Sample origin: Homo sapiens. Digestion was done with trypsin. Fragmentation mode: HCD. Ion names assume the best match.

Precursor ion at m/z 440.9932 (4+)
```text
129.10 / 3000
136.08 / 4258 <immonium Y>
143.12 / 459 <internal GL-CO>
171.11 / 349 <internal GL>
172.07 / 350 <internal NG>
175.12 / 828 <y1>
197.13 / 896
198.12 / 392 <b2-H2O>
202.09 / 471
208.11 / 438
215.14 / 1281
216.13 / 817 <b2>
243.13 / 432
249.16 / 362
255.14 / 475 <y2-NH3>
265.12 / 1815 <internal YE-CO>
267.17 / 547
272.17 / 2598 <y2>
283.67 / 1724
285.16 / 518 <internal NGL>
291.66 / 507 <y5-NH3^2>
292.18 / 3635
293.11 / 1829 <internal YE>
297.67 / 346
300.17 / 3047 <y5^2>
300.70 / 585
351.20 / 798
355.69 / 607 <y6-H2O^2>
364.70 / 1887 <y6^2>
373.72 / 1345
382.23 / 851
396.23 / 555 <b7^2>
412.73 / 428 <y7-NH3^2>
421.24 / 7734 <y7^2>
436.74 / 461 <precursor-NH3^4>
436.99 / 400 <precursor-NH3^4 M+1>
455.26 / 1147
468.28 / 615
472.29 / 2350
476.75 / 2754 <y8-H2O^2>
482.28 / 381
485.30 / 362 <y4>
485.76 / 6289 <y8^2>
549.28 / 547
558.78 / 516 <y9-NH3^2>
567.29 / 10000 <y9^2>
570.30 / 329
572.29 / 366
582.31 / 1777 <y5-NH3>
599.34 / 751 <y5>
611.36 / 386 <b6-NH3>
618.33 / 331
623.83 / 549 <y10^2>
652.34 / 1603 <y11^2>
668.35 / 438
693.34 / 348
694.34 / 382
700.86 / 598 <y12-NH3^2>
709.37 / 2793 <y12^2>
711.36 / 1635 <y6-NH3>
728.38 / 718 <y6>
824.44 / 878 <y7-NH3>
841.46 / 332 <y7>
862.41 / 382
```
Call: KSKNGLYEIENGRPR
How sure: secure
Mods: none | Chemical formula: C75H125N25O24 | Matched intensity: 72% | Protein match: ADP-ribose pyrophosphatase, mitochondrial (NUDT9, Q9BW91) | Measured neutral mass: 1759.944 Da | Residues whose order the peaks leave open: K1-S2, G12-R13